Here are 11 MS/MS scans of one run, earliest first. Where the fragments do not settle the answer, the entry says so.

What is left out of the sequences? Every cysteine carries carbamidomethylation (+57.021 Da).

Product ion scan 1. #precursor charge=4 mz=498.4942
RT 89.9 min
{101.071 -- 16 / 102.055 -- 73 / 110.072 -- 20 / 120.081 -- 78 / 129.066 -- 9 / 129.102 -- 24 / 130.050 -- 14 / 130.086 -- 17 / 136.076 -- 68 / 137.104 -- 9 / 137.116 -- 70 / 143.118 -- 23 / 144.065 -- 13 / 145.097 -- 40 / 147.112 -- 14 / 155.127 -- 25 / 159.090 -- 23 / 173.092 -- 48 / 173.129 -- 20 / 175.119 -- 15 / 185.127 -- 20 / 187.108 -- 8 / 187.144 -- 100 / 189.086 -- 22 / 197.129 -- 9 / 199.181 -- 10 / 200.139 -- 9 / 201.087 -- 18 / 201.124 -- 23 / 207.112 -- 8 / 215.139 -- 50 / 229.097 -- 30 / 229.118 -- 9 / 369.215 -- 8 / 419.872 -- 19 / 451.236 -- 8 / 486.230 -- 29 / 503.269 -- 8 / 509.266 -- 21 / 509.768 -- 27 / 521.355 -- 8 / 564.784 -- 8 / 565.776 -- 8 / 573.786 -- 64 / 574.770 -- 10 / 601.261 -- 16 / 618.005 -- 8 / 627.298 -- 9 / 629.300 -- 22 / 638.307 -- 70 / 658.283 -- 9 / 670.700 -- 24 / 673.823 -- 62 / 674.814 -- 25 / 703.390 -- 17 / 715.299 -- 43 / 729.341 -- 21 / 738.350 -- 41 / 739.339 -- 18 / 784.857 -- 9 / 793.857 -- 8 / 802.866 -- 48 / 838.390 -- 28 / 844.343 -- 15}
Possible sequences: {"TLTAEEAEEEWERRNK": 0.99}
Formula: C83H131N25O32
Calculated monoisotopic mass: 1989.9392 Da
Peak assignments: 102.055 (immonium E), 129.102 (y1-H2O), 130.086 (y1-NH3), 147.112 (y1), 159.090 (immonium W), 187.144 (a2), 197.129 (b2-H2O), 215.139 (b2), 369.215 (b4-H2O), 509.266 (y7++), 509.768 (y7++ isotope), 564.784 (y8-H2O++), 573.786 (y8++), 627.298 (b6-H2O), 629.300 (y9-H2O++), 638.307 (y9++), 673.823 (y10++), 729.341 (y11-H2O++), 738.350 (y11++), 793.857 (y12-H2O++), 802.866 (y12++), 838.390 (y13++)

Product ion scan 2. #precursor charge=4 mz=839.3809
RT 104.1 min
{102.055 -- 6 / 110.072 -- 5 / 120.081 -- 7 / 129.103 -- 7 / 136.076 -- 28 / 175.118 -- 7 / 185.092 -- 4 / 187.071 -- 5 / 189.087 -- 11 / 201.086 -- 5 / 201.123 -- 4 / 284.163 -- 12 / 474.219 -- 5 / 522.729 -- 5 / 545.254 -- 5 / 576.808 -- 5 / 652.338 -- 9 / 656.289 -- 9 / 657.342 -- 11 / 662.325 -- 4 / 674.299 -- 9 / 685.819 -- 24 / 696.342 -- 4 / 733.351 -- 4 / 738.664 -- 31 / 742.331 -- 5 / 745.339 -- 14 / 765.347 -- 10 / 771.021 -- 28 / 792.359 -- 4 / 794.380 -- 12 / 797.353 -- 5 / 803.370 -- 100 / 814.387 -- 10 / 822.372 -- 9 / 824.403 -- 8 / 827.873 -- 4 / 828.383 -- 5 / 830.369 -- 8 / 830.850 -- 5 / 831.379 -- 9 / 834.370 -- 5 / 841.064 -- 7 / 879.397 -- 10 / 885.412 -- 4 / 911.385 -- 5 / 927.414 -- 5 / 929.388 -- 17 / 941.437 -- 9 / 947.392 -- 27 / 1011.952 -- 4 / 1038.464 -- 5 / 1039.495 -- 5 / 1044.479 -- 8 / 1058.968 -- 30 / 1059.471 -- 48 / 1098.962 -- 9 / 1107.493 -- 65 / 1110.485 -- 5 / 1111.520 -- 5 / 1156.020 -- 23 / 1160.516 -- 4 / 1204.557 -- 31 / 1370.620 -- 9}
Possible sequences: {"STLGDAEASDPPPPYSDFHPN(+0.98)NQESTLSHSR": 0.35, "STLGDAEASDPPPPYSDFHPNN(+0.98)QESTLSHSR": 0.30, "STLGDAEASDPPPPYSDFHPNNQ(+0.98)ESTLSHSR": 0.20}
The peaks do not settle the modification site.
Peak assignments (first sequence): 102.055 (immonium E), 110.072 (immonium H), 120.081 (immonium F), 136.076 (immonium Y), 175.118 (y1), 187.071 (internal-DA), 189.087 (b2), 201.086 (internal-AE), 201.123 (internal-LS), 284.163 (b3-H2O), 474.219 (b5), 545.254 (b6), 656.289 (b7-H2O), 674.299 (b7), 685.819 (y12++), 738.664 (y19+++), 745.339 (b8), 771.021 (y20+++), 792.359 (y29++++), 803.370 (y21+++), 827.873 (y14++), 929.388 (b10-H2O), 947.392 (b10), 1058.968 (y18++), 1059.471 (y18++ isotope), 1098.962 (b21++), 1107.493 (y19++), 1156.020 (y20++), 1204.557 (y21++), 1370.620 (y12)

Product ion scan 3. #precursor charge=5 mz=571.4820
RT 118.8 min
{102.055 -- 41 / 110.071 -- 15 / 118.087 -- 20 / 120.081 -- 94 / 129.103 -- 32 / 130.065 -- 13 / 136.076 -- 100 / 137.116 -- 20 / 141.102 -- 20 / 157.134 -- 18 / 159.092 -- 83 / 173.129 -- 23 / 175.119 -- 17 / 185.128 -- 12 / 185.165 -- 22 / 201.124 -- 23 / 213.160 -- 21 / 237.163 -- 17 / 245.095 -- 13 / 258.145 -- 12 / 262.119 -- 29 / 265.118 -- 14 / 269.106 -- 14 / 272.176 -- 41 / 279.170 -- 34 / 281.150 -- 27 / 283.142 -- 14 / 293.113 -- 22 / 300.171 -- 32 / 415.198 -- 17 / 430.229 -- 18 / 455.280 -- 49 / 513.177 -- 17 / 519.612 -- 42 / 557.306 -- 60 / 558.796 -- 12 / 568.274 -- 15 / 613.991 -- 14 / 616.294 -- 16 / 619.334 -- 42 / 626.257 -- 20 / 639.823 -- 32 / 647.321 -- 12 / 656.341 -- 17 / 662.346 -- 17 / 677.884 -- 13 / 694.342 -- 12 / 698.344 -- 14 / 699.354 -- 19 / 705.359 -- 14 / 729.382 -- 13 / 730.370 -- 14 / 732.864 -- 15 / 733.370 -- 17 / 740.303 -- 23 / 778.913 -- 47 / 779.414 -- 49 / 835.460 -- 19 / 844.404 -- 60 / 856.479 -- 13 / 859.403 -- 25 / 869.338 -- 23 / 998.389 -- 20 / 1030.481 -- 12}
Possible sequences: {"MHEDINEEWISDKTRFAYDGLKR": 0.99}
Formula: C125H189N35O40S
Calculated monoisotopic mass: 2852.3552 Da
Peak assignments: 102.055 (immonium E), 110.071 (immonium H), 120.081 (immonium F), 136.076 (immonium Y), 159.092 (immonium W), 173.129 (internal-IS-CO), 175.119 (y1), 201.124 (internal-IS), 237.163 (y4++), 269.106 (b2), 272.176 (internal-WI-CO), 300.171 (internal-WI), 513.177 (b4), 519.612 (y13+++), 557.306 (y14+++), 619.334 (y15+++), 626.257 (b5), 662.346 (y16+++), 677.884 (y11++), 705.359 (y17+++), 740.303 (b6), 778.913 (y13++), 779.414 (y13++ isotope), 835.460 (y14++), 869.338 (b7), 998.389 (b8)

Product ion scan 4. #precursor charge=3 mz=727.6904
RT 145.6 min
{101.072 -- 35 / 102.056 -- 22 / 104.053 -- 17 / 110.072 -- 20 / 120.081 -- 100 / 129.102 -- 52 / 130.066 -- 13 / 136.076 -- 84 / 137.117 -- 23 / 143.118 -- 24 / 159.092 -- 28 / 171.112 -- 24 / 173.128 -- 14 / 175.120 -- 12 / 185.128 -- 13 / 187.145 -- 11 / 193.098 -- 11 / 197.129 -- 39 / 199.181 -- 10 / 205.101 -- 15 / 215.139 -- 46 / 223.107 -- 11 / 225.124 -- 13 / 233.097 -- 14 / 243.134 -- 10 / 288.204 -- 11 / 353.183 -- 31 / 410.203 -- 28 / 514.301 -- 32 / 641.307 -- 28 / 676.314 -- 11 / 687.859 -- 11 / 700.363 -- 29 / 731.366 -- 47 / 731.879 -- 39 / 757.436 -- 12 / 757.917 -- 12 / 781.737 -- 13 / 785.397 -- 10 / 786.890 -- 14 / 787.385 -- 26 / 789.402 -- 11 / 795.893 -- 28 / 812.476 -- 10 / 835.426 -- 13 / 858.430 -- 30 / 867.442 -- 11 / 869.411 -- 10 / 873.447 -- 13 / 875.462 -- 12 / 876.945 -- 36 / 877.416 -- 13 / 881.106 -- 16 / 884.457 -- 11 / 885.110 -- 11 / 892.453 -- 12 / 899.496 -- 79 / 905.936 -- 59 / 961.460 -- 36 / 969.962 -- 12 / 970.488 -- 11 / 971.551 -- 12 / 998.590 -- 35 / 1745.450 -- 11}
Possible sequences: {"ELQGYESNDFVSYFKGGLK": 0.90}
Formula: C100H145N23O32
Calculated monoisotopic mass: 2180.0426 Da
Peak assignments: 101.072 (immonium Q), 102.056 (a1), 120.081 (immonium F), 129.102 (y1-H2O), 136.076 (immonium Y), 143.118 (internal-GL-CO), 171.112 (internal-GL), 215.139 (a2), 225.124 (b2-H2O), 243.134 (b2), 353.183 (b3-H2O), 410.203 (b4-H2O), 687.859 (y12++), 731.366 (y13++), 786.890 (y14-H2O++), 787.385 (y14-NH3++), 795.893 (y14++), 812.476 (y7), 877.416 (y15++), 899.496 (y8), 905.936 (y16++), 961.460 (y17-NH3++), 969.962 (y17++)

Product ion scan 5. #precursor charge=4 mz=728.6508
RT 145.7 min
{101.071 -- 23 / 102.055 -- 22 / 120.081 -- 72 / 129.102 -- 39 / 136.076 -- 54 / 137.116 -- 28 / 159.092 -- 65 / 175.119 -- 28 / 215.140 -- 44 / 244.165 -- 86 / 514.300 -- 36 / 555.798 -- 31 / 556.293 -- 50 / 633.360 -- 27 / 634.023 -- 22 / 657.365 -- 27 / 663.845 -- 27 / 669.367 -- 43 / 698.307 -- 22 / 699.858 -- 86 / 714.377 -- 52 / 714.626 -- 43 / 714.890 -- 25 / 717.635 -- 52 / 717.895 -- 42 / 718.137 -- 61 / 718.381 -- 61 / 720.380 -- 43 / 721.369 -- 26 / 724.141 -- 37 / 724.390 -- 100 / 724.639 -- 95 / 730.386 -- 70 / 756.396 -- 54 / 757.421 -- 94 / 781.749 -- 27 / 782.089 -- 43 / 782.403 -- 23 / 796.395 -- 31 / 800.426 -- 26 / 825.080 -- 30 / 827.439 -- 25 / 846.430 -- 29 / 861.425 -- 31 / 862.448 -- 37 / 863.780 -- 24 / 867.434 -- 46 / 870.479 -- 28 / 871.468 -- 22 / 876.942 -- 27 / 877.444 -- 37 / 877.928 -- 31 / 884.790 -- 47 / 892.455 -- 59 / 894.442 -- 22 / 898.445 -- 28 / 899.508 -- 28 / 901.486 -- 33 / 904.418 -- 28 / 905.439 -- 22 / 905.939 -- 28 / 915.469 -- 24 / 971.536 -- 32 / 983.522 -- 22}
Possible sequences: {"LGRLEGVCERLDTVAGGLQGLREGLSR": 0.90}
Formula: C121H211N41O40S
Calculated monoisotopic mass: 2910.5458 Da
Peak assignments: 101.071 (immonium Q), 102.055 (immonium E), 175.119 (y1), 633.360 (y18+++), 657.365 (y13++), 699.858 (b12++), 724.141 (p-H2O++++), 724.390 (p-NH3++++), 724.639 (p-NH3++++ isotope), 757.421 (y15++), 781.749 (y22+++), 782.089 (y22+++ isotope), 827.439 (b23+++), 846.430 (b24+++), 862.448 (y24+++), 867.434 (b8-H2O), 870.479 (y8-NH3), 871.468 (y17++), 892.455 (b17++)

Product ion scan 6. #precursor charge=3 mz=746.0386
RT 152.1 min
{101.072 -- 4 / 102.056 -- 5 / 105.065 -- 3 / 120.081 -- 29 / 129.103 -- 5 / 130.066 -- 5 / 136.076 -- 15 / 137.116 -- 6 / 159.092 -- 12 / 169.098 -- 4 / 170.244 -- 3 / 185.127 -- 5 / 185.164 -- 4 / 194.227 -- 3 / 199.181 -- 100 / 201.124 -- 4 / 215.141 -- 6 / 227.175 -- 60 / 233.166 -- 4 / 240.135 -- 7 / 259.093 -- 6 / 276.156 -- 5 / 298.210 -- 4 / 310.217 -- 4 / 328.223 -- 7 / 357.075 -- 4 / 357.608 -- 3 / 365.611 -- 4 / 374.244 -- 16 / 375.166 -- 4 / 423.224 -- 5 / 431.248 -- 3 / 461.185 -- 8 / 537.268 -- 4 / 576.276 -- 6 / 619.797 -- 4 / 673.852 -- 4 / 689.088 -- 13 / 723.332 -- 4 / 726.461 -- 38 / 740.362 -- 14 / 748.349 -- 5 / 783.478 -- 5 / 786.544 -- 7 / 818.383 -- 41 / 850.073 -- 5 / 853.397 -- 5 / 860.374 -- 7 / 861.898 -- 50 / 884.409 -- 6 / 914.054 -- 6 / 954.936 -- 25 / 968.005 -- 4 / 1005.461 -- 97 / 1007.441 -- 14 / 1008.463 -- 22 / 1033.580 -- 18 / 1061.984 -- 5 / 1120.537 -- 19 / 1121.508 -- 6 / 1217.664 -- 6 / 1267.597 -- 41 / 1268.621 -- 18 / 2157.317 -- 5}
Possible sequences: {"LITWSPVCRN(+0.98)DVAWNFEK": 0.98}
Formula: C102H150N26O29S
Calculated monoisotopic mass: 2235.0783 Da
Peak assignments: 102.056 (immonium E), 120.081 (immonium F), 129.103 (y1-H2O), 130.066 (y2-NH3++), 159.092 (immonium W), 199.181 (a2), 215.141 (internal-IT), 227.175 (b2), 276.156 (y2), 328.223 (b3), 375.166 (internal-TWS), 423.224 (y3), 537.268 (y4), 740.362 (p-NH3+++), 818.383 (y13++), 861.898 (y14++), 954.936 (y15++), 1005.461 (y16++)

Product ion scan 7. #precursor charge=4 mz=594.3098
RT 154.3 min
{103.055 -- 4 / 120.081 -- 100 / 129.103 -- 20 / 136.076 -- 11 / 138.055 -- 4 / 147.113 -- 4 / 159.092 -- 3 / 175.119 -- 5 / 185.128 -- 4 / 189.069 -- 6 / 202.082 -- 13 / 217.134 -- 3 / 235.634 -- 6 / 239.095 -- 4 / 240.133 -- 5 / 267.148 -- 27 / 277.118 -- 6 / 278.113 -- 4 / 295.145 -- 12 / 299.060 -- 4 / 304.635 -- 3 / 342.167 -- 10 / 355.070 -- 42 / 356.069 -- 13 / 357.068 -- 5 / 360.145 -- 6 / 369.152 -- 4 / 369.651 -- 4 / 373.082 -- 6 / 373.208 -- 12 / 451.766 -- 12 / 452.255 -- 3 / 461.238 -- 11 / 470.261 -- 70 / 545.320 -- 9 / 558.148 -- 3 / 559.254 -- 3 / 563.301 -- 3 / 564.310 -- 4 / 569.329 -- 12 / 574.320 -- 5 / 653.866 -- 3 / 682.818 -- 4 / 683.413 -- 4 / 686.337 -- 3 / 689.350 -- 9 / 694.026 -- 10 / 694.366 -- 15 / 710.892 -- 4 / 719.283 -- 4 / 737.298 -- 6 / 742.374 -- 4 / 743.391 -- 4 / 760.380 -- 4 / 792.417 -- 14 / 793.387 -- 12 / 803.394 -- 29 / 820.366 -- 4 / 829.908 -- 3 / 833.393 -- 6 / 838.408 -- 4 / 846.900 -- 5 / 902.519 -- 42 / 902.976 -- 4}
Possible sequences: {"FFFEKGVFDEKGNFLVPPEK": 0.90}
Formula: C116H164N24O30
Calculated monoisotopic mass: 2373.2045 Da
Peak assignments: 120.081 (immonium F), 129.103 (y1-H2O), 147.113 (y1), 235.634 (y4++), 267.148 (a2), 295.145 (b2), 373.208 (y3), 452.255 (y4-H2O), 470.261 (y4), 569.329 (y5), 694.026 (y18+++), 694.366 (y18+++ isotope), 838.408 (b7-NH3), 846.900 (b14++)

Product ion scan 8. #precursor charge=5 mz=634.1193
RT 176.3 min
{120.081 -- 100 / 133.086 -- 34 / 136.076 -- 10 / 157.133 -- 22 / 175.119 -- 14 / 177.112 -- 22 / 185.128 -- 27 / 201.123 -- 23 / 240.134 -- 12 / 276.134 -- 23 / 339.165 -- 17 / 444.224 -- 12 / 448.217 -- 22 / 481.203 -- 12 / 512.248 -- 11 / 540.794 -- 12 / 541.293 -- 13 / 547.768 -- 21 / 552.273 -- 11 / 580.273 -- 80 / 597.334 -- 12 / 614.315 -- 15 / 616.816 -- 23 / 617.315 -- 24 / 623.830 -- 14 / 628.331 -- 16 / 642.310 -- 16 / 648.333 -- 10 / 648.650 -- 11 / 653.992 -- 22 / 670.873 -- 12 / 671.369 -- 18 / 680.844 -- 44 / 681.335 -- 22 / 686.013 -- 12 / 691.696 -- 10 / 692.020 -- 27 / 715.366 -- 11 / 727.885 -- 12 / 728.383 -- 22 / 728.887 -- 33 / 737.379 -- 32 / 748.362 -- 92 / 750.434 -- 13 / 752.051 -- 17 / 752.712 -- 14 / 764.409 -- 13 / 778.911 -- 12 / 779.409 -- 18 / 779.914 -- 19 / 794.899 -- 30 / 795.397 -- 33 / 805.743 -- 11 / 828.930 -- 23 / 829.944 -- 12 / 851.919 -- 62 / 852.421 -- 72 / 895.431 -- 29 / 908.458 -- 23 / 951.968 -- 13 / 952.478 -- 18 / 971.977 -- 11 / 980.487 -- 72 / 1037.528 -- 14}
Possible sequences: {"HVEDVPAFQALGSLNDLQFFRYNSKDR": 0.99}
Formula: C142H212N40O43
Calculated monoisotopic mass: 3165.5632 Da
Peak assignments: 120.081 (immonium F), 136.076 (immonium Y), 157.133 (internal-AL-CO), 175.119 (y1), 185.128 (internal-AL), 201.123 (internal-SL), 276.134 (internal-FQ), 339.165 (b6++), 444.224 (internal-PAFQ), 448.217 (b8++), 481.203 (b4), 512.248 (b9++), 547.768 (b10++), 552.273 (a5), 580.273 (b5), 616.816 (y9++), 617.315 (y9++ isotope), 653.992 (y16+++), 680.844 (y10++), 691.696 (y17+++), 715.366 (y18+++), 728.383 (y11-H2O++), 728.887 (y11-H2O++ isotope), 737.379 (y11++), 748.362 (b7), 794.899 (y12++), 795.397 (y12++ isotope), 851.919 (y13++), 852.421 (y13++ isotope), 895.431 (b8), 908.458 (y14++), 951.968 (y15++), 952.478 (y15++ isotope), 971.977 (y16-NH3++), 980.487 (y16++)

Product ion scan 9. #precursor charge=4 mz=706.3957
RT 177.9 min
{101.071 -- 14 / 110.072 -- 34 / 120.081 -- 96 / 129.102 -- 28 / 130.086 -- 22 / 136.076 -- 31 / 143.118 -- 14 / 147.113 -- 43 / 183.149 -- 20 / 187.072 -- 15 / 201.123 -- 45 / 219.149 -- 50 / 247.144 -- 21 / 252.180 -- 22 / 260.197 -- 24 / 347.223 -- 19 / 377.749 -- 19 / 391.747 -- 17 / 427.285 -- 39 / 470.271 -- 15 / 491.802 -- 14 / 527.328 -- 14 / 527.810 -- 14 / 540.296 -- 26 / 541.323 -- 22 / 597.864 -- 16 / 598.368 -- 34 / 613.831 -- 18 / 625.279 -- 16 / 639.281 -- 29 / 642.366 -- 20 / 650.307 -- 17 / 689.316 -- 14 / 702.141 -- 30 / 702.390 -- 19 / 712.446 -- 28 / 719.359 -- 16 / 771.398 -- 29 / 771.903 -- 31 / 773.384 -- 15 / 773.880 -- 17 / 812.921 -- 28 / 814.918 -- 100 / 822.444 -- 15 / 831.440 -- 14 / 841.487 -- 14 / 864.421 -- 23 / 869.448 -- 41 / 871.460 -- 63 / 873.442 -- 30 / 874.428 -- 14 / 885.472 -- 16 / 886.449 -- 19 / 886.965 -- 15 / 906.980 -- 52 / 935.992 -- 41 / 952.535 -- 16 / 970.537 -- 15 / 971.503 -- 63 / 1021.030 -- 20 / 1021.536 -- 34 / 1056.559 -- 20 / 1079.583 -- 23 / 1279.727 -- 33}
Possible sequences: {"RAIEKLAVEALSSLDGDLAGRYYALK": 0.99}
Formula: C126H208N34O39
Calculated monoisotopic mass: 2821.5338 Da
Peak assignments: 129.102 (y1-H2O), 130.086 (y1-NH3), 136.076 (immonium Y), 147.113 (y1), 260.197 (y2), 347.223 (b6-H2O++), 391.747 (b7++), 470.271 (b4), 527.810 (y9++), 541.323 (b10++), 597.864 (b11++), 598.368 (b5), 613.831 (y11++), 702.141 (p-NH3++++), 702.390 (p-NH3++++ isotope), 771.398 (y14++), 771.903 (y14++ isotope), 814.918 (y15++), 831.440 (b23+++), 871.460 (y16++), 906.980 (y17++), 971.503 (y18++), 1021.030 (y19++), 1021.536 (y19++ isotope), 1056.559 (y20++)

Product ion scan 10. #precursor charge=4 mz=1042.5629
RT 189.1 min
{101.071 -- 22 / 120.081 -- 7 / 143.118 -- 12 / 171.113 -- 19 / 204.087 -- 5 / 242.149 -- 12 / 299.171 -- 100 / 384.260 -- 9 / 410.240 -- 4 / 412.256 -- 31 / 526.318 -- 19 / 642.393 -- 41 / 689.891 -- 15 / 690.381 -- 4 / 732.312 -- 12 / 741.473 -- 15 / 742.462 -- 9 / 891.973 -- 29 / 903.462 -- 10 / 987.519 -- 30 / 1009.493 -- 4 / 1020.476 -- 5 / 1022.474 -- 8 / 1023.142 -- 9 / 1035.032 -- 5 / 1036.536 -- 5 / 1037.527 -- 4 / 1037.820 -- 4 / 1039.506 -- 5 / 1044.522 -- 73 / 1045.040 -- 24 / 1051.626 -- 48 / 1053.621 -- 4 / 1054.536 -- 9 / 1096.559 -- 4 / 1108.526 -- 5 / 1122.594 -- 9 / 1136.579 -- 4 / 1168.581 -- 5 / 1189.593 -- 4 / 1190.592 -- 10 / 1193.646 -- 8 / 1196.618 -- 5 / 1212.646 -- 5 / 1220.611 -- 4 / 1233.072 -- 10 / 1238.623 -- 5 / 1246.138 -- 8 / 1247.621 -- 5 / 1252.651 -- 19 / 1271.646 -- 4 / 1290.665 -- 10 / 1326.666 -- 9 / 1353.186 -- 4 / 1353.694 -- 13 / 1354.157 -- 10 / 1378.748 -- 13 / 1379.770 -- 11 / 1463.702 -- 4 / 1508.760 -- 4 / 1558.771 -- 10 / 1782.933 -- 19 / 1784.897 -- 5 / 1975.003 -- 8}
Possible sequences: {"GLQLPAPLLDSM(+15.99)VEVHNKVDLVPGYSPTEPNVVPVSALR": 0.90}
Formula: C187H304N48O57S
Calculated monoisotopic mass: 4166.2086 Da
Peak assignments: 101.071 (immonium Q), 143.118 (a2), 171.113 (b2), 242.149 (internal-LQ), 299.171 (b3), 384.260 (a4), 410.240 (internal-QLPA), 412.256 (b4), 526.318 (y10++), 642.393 (y6), 689.891 (y13++), 891.973 (y17++), 1051.626 (y10), 1196.618 (y33+++), 1252.651 (b12), 1782.933 (y17)

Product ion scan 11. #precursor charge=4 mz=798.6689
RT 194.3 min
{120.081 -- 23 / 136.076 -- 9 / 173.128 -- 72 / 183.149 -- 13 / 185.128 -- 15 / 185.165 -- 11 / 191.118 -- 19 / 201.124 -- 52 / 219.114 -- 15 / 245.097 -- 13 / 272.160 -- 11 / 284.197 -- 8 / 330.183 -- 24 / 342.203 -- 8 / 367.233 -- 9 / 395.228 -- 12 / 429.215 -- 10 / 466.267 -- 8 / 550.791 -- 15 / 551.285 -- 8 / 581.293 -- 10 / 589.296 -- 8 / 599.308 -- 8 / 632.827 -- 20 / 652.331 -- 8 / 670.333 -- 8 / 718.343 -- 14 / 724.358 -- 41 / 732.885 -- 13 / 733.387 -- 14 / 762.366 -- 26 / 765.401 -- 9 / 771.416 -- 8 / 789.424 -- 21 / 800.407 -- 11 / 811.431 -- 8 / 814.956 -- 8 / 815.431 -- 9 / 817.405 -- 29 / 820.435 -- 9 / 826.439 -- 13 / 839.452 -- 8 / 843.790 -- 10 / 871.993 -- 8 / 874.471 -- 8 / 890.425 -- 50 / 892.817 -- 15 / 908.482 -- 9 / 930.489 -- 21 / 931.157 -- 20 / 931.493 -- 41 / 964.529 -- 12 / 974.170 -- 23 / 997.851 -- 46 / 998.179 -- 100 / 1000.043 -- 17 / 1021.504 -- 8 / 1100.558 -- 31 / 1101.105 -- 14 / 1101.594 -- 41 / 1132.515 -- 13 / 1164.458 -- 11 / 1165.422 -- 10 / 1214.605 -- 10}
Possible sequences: {"SLAEDFAEQPIKDAVITVPVFFN(+0.98)QAERR": 0.80, "SLAEDFAEQPIKDAVITVPVFFNQ(+0.98)AERR": 0.10}
The peaks do not settle the modification site.
Peak assignments (first sequence): 120.081 (immonium F), 173.128 (a2), 201.124 (b2), 272.160 (b3), 284.197 (internal-AVI), 330.183 (y5++), 632.827 (y10++), 732.885 (y12++), 733.387 (y12++ isotope), 789.424 (y13++), 843.790 (y22+++), 874.471 (y15++), 892.817 (y23+++), 931.157 (y24+++), 931.493 (y24+++ isotope), 974.170 (y25+++), 997.851 (y26+++), 998.179 (y26+++ isotope), 1101.105 (y19++)

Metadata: Species sampled: Homo sapiens. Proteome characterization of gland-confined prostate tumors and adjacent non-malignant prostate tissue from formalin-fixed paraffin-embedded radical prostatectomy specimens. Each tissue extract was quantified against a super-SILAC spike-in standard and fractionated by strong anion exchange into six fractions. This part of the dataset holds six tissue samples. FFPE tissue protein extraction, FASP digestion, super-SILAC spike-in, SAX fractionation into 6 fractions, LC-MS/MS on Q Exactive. Recorded for this sample: material: FFPE prostate tissue; extract: whole cell protein extract; method: super-SILAC spike-in, SAX fractionation, Q Exactive. The sample was digested using trypsin. Fragmentation was done with HCD.